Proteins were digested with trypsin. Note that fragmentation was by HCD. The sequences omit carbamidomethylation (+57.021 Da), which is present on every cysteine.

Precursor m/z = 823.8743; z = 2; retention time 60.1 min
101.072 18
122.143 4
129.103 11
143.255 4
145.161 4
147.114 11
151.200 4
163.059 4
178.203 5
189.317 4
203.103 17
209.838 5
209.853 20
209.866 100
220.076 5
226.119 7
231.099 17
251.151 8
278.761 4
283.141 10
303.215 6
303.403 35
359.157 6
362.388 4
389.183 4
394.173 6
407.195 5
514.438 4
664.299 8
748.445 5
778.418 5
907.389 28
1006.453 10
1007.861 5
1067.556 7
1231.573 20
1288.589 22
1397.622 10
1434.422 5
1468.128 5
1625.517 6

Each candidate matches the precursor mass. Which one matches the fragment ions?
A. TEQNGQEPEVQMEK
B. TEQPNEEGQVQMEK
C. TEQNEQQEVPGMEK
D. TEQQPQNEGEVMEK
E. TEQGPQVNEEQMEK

The peptide is TEQGPQVNEEQMEK (E). How many b and y ions match? 5 for A, 5 for B, 5 for C, 5 for D and 9 for E.

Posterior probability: 99%
Peak identities: immonium Q = 101.072 | y1-H2O = 129.103 | y1 = 147.114 | a2 = 203.103 | b2 = 231.099 | int QGP = 283.141 | b3 = 359.157 | y3-H2O = 389.183 | y3 = 407.195 | y5 = 664.299 | y7 = 907.389 | y8 = 1006.453 | y10 = 1231.573 | y11 = 1288.589